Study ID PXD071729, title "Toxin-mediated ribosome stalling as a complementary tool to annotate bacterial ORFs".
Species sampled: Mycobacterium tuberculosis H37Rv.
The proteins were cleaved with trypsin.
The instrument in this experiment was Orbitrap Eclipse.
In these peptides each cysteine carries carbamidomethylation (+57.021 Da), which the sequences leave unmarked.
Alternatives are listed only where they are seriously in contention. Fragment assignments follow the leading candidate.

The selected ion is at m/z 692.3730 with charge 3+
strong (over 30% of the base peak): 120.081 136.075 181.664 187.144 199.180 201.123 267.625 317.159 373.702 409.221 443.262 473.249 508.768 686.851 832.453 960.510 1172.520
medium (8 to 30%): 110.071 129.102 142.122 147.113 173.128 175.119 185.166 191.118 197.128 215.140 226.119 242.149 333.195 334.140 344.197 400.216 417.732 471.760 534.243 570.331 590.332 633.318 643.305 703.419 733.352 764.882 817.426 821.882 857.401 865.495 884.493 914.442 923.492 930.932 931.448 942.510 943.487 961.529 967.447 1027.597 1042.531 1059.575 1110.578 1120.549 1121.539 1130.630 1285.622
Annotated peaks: 147.113 (y1), 443.262 (y4), 590.332 (y5), 703.419 (y6), 832.453 (y7), 960.510 (y8), 1059.575 (y9), 1130.630 (y10), 534.243 (b5), 267.625 (b5^2), 633.318 (b6), 317.159 (b6^2), 373.702 (b7^2), 817.426 (b8), 409.221 (b8^2), 473.249 (b9^2), 508.768 (b10^2), 686.851 (b13^2), 129.102 (y1-18), 201.123 (y2-17), 942.510 (y8-18), 943.487 (y8-17), 471.760 (y8-18^2), 400.216 (b8-18^2), 226.119 (int PQ), 110.071 (imm. H), 120.081 (imm. F)
Candidate: HSTAHVLAQAVQELFPQAK, probability 99%
Mods: none
Monoisotopic mass: 2074.0960 Da
Precursor error: +0.6 ppm
Bond coverage: 12 of 18
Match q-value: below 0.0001
Observed mass: 2074.097 Da